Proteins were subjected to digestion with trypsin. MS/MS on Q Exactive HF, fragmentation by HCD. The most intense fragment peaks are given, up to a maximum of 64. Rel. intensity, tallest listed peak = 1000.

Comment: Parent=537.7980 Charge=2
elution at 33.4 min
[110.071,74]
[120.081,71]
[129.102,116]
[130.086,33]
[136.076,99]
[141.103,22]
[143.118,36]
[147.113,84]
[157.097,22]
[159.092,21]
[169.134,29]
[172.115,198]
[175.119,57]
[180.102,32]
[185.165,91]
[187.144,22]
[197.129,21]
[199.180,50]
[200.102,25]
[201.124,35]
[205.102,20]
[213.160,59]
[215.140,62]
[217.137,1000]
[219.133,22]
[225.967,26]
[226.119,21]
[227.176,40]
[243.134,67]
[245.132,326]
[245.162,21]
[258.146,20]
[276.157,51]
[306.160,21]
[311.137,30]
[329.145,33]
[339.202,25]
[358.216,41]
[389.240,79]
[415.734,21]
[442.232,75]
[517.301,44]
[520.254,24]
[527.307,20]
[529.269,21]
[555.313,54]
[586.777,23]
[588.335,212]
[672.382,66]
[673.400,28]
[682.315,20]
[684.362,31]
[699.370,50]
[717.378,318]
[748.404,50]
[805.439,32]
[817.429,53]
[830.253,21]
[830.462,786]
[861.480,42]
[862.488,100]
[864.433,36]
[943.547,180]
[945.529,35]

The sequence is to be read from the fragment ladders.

Precursor m/z 537.7980 at 2+ works out to 1073.581 Da neutral mass.

Series: y; read from: C-terminus; start: water plus a proton (19.018):
y1 147.113: +128.095 = K
y2 276.157: +129.044 = E
y3 389.240: +113.083 = L/I
y4 517.301: +128.061 = Q
y5 588.335: +71.034 = A
y6 717.378: +129.043 = E
y7 830.462: +113.084 = L/I
y8 943.547: +113.085 = L/I
What remains between the final y ion and the whole peptide (MH+)? 131.04 = M

Starting from a proton (1.007), the b series reads from the N-terminus:
b2 245.132: +244.125 = perhaps F + P, or L/I + M (order unknown)
b3 358.216: +113.084 = L/I

The sequence assigned to this spectrum is MLLEAQLEK, and its computed mass is 1073.579 Da. Note that the steps do not separate L from I.

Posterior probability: 0.99
Fragment matches: 129.10 is y1-H2O+; 130.09 is y1-NH3+; 147.11 is y1+; 199.18 is int(LL-CO); 200.10 is int(AQ); 215.14 is int(LE-CO); 217.14 is a2+; 227.18 is int(LL); 243.13 is int(LE); 245.13 is b2+; 258.15 is y2-H2O+; 276.16 is y2+; 311.14 is int(EAQ-H2O); 329.15 is int(EAQ); 358.22 is b3+; 389.24 is y3+; 415.73 is y7++; 442.23 is int(LEAQ); 517.30 is y4+; 588.34 is y5+; 699.37 is y6-H2O+; 717.38 is y6+; 830.46 is y7+; 943.55 is y8+